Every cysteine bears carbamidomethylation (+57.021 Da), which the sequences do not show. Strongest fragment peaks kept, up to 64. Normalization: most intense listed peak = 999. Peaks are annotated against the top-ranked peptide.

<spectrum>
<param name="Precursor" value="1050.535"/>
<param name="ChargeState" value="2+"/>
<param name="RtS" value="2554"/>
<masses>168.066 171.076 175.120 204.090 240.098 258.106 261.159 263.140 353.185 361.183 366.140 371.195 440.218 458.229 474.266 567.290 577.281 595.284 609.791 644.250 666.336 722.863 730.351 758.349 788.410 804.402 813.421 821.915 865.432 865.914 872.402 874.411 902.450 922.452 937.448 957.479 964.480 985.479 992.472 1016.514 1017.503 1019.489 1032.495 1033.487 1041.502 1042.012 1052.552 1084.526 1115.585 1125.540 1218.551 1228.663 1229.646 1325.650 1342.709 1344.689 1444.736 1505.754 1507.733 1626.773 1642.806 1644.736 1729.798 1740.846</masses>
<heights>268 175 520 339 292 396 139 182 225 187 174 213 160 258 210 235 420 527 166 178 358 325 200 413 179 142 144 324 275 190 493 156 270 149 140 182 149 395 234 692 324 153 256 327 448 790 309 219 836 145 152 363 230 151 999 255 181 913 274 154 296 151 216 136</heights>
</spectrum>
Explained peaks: y1 = 175.120, b3-H2O = 240.098, b3 = 258.106, b4-H2O = 353.185, y3 = 361.183, b4 = 371.195, b5-H2O = 440.218, b5 = 458.229, y4 = 474.266, a6 = 567.290, b6-H2O = 577.281, b6 = 595.284, a7 = 730.351, b7 = 758.349, y14-NH3++ = 813.421, y14++ = 821.915, y15++ = 865.432, b8 = 872.402, a9 = 957.479, b9 = 985.479, y9 = 1016.514, precursor-H2O++ = 1041.502, precursor-NH3++ = 1042.012, b10 = 1084.526, y10 = 1115.585, y11 = 1228.663, y12 = 1342.709, y13 = 1505.754, b15 = 1626.773, y14 = 1642.806
Possible sequences:
1. (fo)-GATLSHYNIVNNSNILGER | 0.80

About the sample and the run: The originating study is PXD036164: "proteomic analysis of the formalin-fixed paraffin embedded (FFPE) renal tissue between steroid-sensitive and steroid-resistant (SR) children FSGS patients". Sample species: Homo sapiens. Pediatric focal segmental glomerulosclerosis patients were compared by steroid response to find proteins and pathways linked to steroid resistance. Formalin-fixed paraffin-embedded renal biopsies from steroid-sensitive and steroid-resistant patients were profiled by label-free LC-MS/MS proteomics. Sample details: material: kidney biopsy, formalin-fixed paraffin-embedded; clinical group: focal segmental glomerulosclerosis (children). Proteins were proteolysed with trypsin. MS instrument: Q Exactive HF | fragmentation: HCD.